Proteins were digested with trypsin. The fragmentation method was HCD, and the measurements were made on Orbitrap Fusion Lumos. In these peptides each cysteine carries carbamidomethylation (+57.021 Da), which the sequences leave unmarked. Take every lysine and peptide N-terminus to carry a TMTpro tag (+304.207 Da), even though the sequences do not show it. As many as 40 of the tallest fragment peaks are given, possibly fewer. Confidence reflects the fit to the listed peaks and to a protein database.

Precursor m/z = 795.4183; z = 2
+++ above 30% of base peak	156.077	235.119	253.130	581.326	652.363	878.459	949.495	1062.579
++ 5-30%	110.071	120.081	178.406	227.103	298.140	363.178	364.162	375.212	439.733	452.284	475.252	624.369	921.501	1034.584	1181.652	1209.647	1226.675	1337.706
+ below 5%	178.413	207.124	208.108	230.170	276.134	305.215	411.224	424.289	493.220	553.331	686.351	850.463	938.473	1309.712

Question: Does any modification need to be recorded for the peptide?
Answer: No modifications to list.

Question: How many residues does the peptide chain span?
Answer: 11 residues long.

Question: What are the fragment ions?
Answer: {"156.077": "y1", "253.130": "y2", "938.473": "y8", "452.284": "b1", "581.326": "b2", "652.363": "b3", "878.459": "b5", "949.495": "b6", "1062.579": "b7", "1209.647": "b8", "1337.706": "b9", "235.119": "y2-H2O", "363.178": "y3-H2O", "364.162": "y3-NH3", "424.289": "a1", "553.331": "a2", "624.369": "a3", "850.463": "a5", "921.501": "a6", "1034.584": "a7", "1181.652": "a8", "1309.712": "a9", "227.103": "internal PE", "276.134": "internal FQ", "298.140": "internal EAP", "411.224": "internal PEAL", "686.351": "internal PEALFQ", "110.071": "imm H", "120.081": "imm F", "305.215": "whole tag"}

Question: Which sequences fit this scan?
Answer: {"FEAPEALFQPH": "99%"}

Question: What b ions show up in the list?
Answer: b1, b2, b3, b5, b6, b7, b8 and b9.

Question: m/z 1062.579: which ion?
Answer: Assignment for m/z 1062.579: b7, i.e. the first 7 residues (FEAPEAL), charge 1+.

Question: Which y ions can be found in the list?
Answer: y1, y2 and y8.